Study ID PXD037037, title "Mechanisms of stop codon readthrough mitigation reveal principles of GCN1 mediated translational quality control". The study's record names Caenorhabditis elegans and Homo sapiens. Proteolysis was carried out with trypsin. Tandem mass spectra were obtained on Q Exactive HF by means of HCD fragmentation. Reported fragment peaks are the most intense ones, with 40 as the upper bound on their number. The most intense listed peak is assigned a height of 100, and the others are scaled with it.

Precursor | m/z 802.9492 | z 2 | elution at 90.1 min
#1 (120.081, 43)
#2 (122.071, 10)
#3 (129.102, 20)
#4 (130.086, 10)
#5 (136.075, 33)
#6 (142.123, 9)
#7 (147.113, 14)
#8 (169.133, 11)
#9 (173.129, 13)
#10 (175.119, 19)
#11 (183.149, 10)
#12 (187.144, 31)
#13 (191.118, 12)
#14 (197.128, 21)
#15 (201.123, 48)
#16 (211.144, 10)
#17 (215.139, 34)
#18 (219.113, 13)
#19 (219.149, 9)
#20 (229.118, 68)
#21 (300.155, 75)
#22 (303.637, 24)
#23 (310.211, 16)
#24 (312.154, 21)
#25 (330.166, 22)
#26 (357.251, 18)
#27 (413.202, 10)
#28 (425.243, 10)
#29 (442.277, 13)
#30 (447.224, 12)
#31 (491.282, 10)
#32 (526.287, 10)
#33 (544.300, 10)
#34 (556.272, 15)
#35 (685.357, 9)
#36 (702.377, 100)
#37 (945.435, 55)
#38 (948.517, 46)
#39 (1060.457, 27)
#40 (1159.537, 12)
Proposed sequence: LTLDTIFVPNTGK[Carboxymethyl]K, 0.40
Observed mass: 1603.884 Da
Fragment annotation: 120.08: imm F; 129.10: y_1-H2O; 130.09: y_1-NH3; 147.11: y_1; 187.14: a_2; 197.13: b_2-H2O; 215.14: b_2; 310.21: b_3-H2O; 312.15: internal-TLD-H2O; 330.17: internal-TLD; 425.24: b_4-H2O; 491.28: y_4; 526.29: b_5-H2O; 544.30: b_5; 556.27: internal-PNTGK[Carboxymethyl]; 685.36: y_6-NH3; 702.38: y_6; 948.52: y_8